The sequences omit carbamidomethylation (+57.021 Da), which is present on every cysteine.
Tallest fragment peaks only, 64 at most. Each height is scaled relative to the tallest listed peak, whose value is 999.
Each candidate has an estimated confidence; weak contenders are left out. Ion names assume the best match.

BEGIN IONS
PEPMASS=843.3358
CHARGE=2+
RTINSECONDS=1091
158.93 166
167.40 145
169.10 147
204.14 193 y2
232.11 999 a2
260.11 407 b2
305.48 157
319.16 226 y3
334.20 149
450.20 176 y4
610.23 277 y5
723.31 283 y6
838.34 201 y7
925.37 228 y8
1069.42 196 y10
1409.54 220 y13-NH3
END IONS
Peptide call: CVQNDGSSDICMDGK
ID confidence: confident, 99%
Theoretical neutral mass: 1684.6491 Da
Explained intensity: 82%
Bonds covered: 9 of 14
Order not fixed by the main ion series: C1-V2, Q3-D5, G6-S7, G14-K15

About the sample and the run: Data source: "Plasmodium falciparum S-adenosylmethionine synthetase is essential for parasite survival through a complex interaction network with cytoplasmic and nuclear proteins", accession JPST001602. Sample details: organism: Plasmodium falciparum; strain: NF54; extract: streptavidin pull-down of biotinylated proteins; method: nanoLC-MS/MS Orbitrap Exploris 480 DDA positive mode. The proteins had been digested by trypsin. Frag. method: HCD.